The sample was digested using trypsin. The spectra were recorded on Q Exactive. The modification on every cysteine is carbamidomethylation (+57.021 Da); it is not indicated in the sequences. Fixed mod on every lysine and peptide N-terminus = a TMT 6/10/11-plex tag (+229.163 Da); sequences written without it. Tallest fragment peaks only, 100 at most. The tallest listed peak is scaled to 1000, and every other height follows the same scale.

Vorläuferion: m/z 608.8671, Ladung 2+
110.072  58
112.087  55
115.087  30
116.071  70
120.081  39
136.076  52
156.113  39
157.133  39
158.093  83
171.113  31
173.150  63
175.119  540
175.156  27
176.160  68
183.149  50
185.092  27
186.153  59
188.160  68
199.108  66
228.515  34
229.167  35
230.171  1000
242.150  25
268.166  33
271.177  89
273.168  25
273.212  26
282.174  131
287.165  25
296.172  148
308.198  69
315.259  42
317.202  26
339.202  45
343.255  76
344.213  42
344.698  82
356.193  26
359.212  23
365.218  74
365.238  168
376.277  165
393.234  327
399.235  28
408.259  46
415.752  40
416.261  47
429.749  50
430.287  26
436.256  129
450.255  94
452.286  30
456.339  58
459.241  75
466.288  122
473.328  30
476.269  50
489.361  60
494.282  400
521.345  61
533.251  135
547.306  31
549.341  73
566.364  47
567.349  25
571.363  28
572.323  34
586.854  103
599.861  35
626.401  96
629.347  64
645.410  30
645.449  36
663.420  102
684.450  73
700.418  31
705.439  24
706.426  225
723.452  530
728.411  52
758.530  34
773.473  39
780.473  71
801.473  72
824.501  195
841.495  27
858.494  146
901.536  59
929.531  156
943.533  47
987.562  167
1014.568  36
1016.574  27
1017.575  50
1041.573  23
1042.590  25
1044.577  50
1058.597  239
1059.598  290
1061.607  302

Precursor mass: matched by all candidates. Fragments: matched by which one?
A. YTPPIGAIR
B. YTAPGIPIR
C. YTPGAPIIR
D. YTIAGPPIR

A = YTPPIGAIR. Totals of matched b and y ions: 10 for A, 6 for B, 7 for C and 6 for D.

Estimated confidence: secure, 99%
Fragment ions:
112.087  imm(R-NH3)
136.076  imm(Y)
158.093  y1-NH3
175.119  y1
230.171  tag ion
242.150  int IGA
268.166  int PIG
271.177  y2-NH3
308.198  int PPI
339.202  int PIGA
365.218  int PPIG
365.238  a1
393.234  b1
399.235  y4-NH3
416.261  y4
436.256  int PPIGA
452.286  int PIGAI
466.288  a2
476.269  b2-H2O
494.282  b2
549.341  int PPIGAI
599.861  parent-H2O++
626.401  y6
706.426  y7-NH3
723.452  y7
773.473  a5
801.473  b5
824.501  y8
858.494  b6
901.536  a7
929.531  b7